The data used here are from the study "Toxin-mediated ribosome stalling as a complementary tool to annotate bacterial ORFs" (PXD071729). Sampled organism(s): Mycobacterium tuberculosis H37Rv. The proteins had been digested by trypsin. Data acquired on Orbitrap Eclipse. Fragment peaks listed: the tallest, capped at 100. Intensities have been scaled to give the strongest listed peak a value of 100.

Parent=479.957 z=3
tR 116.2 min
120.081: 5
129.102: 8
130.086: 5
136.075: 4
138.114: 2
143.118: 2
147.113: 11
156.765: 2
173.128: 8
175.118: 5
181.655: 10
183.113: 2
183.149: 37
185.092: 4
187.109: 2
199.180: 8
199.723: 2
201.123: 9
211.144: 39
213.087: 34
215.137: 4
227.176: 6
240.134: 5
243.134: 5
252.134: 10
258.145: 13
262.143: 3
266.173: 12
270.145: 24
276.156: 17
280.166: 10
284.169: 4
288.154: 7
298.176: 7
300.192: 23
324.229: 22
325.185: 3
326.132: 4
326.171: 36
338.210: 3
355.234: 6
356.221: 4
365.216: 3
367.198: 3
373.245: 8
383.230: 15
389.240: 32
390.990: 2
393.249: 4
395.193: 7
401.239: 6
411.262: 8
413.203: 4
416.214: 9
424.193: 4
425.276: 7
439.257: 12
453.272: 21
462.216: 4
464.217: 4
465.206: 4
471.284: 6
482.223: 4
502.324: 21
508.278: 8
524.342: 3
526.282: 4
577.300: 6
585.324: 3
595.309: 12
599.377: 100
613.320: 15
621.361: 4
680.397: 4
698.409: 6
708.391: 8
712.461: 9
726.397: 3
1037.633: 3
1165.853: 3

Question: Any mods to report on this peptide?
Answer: None.

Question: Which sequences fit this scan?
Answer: ISSLPDLLPLLEK, probability 0.99

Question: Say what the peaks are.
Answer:
mz,ion
147.113,y1+
276.156,y2+
389.240,y3+
502.324,y4+
599.377,y5+
300.192,y5++
712.461,y6+
1037.633,y9+
201.123,b2+
288.154,b3+
401.239,b4+
613.320,b6+
726.397,b7+
129.102,y1-H2O+
130.086,y1-NH3+
258.145,y2-H2O+
183.113,b2-H2O+
270.145,b3-H2O+
383.230,b4-H2O+
595.309,b6-H2O+
708.391,b7-H2O+
173.128,a2+
373.245,a4+
585.324,a6+
698.409,a7+
183.149,int LP-CO
185.092,int PD-CO
199.180,int LL-CO
211.144,int LP
213.087,int PD
215.137,int LE-CO
227.176,int LL
243.134,int LE
280.166,int SLP-H2O
298.176,int SLP
324.229,int LLP
326.171,int LPD
338.210,int LLE-H2O
356.221,int LLE
413.203,int SLPD
439.257,int LPDL
453.272,int PLLE

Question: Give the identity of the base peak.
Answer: It is y5+ at m/z 599.377: the last 5 residues (PLLEK), charge 1+.

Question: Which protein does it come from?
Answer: Chaperonin GroEL 1 (groEL1, P9WPE9), residues 225 to 237.

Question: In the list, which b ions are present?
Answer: b2, b3, b4, b6 and b7.